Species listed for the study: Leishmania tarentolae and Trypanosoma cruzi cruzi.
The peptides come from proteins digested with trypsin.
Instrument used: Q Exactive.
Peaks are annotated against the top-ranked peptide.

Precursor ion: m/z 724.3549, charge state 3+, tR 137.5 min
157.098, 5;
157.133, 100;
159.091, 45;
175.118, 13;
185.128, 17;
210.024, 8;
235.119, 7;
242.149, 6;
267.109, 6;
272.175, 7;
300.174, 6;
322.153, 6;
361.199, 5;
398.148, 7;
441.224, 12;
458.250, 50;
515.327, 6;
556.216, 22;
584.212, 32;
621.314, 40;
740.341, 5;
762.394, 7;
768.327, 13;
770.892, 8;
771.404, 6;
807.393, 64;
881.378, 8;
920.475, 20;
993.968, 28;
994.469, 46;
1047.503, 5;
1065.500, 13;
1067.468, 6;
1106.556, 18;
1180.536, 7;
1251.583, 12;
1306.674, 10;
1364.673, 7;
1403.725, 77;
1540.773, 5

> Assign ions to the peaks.
m/z 157.133: a2
m/z 159.091: W immonium
m/z 175.118: y1
m/z 185.128: b2
m/z 235.119: internal HP
m/z 242.149: b3
m/z 267.109: internal EH
m/z 322.153: internal HPS
m/z 361.199: y2
m/z 398.148: internal MEH
m/z 441.224: y3-NH3
m/z 458.250: y3
m/z 621.314: y4
m/z 740.341: a7
m/z 768.327: b7
m/z 770.892: y11++
m/z 807.393: y5
m/z 920.475: y6
m/z 993.968: y15++
m/z 994.469: y15++ 13C
m/z 1065.500: b10
m/z 1106.556: y7
m/z 1251.583: b11
m/z 1306.674: y9
m/z 1364.673: b12
m/z 1403.725: y10
m/z 1540.773: y11

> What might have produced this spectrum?
AIGEMEHPSIWLWYPWR (confidence 99%)

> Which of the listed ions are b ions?
b2, b3, b7, b10, b11 and b12.

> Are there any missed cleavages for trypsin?
There are none.

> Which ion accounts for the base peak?
For m/z 157.133, the assignment is a2: the first 2 residues (AI), charge 1+, minus CO.